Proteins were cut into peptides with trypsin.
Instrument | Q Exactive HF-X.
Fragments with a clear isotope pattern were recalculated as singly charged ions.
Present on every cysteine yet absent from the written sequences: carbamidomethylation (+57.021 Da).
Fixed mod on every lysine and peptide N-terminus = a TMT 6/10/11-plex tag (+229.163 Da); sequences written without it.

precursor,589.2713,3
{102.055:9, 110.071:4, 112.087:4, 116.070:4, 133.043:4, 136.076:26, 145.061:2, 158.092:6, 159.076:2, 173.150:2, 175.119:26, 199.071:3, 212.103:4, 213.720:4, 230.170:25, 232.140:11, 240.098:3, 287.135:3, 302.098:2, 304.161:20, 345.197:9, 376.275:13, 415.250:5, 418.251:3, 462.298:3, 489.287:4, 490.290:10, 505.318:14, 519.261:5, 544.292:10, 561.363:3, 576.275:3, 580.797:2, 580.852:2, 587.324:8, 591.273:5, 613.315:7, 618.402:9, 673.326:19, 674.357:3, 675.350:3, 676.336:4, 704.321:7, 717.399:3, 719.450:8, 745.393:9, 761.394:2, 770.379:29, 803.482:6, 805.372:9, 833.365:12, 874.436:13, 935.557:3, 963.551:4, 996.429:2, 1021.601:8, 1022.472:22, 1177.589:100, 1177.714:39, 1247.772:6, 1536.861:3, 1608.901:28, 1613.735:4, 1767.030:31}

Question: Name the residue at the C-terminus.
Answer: That is arginine (R).

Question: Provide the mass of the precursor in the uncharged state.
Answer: Neutral mass = 3 × (m/z − 1.00728) = 1764.792 Da.

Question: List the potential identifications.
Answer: GQECEYPPTQDGR - 99%

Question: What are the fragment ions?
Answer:
102.055 → E immonium
112.087 → R-NH3 immonium
133.043 → C(cam) immonium
136.076 → Y immonium
158.092 → y1-NH3
175.119 → y1
230.170 → tag ion
232.140 → y2
415.250 → b2
544.292 → b3
576.275 → y5
673.326 → y6
704.321 → b4
770.379 → y7
805.372 → a5
833.365 → b5
996.429 → b6

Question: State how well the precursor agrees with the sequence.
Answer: The theoretical value, m/z 589.2719, yields a relative error of -1.1 ppm.

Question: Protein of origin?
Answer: Methionine aminopeptidase 2 (METAP2, P50579), residues 132 to 144.